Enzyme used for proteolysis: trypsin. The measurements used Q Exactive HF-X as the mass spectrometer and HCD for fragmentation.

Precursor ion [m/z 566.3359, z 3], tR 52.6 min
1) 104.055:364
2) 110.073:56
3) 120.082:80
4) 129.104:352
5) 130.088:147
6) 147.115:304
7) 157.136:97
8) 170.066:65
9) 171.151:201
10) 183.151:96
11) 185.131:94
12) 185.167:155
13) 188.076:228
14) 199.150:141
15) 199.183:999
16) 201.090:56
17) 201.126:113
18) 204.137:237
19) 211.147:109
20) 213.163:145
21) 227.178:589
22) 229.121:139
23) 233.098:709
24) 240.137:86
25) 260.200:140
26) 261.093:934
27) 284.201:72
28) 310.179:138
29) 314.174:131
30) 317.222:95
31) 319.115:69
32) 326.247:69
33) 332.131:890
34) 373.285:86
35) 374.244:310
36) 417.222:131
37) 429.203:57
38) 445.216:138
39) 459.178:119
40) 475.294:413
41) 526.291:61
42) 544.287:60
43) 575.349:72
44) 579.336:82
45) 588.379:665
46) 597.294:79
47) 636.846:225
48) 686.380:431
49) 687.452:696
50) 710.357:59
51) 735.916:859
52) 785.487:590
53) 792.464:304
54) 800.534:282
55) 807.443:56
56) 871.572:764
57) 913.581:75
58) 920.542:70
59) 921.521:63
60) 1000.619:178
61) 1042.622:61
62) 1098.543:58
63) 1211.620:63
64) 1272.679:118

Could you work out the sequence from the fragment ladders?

Given a precursor m/z of 566.3359 and a charge of 3+, the neutral mass equals 1695.986 Da.

y series, C-terminal end first, starting from the mass of water plus a proton (19.018):
y1 147.115: +128.097 = K
y2 260.200: +113.085 = L/I
y3 373.285: +113.085 = L/I
y5 575.349: +202.064 = a mass that would fit A + M, or C + V, or D + S
y7 785.487: +210.138 = a mass that would fit L/I + P
y8 913.581: +128.094 = K
y9 1042.622: +129.041 = E
y11 1272.679: +230.057 = perhaps D + D
Last y ion to MH+: 424.31 = an unassigned stretch

b fragments, read from the N-terminus, starting with one proton (1.007):
b2 227.178: +226.171 = perhaps L/I + L/I
b3 326.247: +99.069 = V

Given the precursor mass, the b ion at 326.247 and the y ion at 1272.679 break bonds that are 99.07 apart: V

What the steps support is [226.171]VV[230.057]EK[210.138][202.064]LLK; they leave the rest open. I and L are not distinguished.

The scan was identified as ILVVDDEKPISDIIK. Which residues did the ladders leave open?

The gap of 226.171 is IL, calculated 226.168.
The gap of 230.057 is DD, calculated 230.054.
The gap of 210.138 is PI, calculated 210.137.
The gap of 202.064 is SD, calculated 202.059.
The whole peptide comes to 1695.966 Da, against 1695.986 measured.

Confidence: near certain
What each peak is:
147.115 y1 +K
260.200 y2 +I
373.285 y3 +I
575.349 y5 +SD
785.487 y7 +PI
913.581 y8 +K
1042.622 y9 +E
579.336 y10²⁺ +D
1272.679 y11 +D
636.846 y11²⁺
686.380 y12²⁺ +V
735.916 y13²⁺ +V
792.464 y14²⁺ +L
227.178 b2 +IL
326.247 b3 +V
129.104 y1-H2O
130.088 y1-NH3
199.183 a2
314.174 internal VVD
429.203 internal VVDD
459.178 internal VDDE
526.291 internal PISDI